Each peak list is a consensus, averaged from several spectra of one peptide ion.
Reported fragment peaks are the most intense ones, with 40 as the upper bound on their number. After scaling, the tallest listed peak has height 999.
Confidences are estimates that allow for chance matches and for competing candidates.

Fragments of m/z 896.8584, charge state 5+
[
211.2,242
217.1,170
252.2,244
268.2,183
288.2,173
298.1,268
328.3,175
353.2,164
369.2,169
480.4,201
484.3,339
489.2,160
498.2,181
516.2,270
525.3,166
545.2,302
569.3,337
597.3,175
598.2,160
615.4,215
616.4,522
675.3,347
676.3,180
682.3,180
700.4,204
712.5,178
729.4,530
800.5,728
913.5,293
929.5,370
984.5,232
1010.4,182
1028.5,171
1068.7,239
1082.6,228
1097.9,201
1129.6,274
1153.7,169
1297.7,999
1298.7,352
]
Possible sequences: {"IAPASMEVNAL(+6.02)PSIADIPL(+6.02)YDADVQQEDGFPATVEALAEQIR": "90%"}
Molecular formula: C185[13C]12H311N49O67S | Share of listed intensity explained: 52% | Bonds covered: 14 of 41 | Residues the ladder does not order: I1-A4, S5-E7, V8-N9, L11-D21, A22-F30, P31-A32, E39-Q40, I41-R42
Annotated peaks:
  1297.7 y12
  800.5 y7
  729.4 y6
  616.4 y5
  929.5 y8
  1298.7 y12 iso1
  545.2 y4
  913.5 b9
  1129.6 y10
  984.5 b10
  700.4 b7
  1097.9 b21++
  682.3 b7-H2O
  288.2 y2
  1028.5 y9
  353.2 b4

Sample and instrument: Sample from Escherichia coli. Fragmentation type: HCD. Fragment tolerance: 0.5 m/z.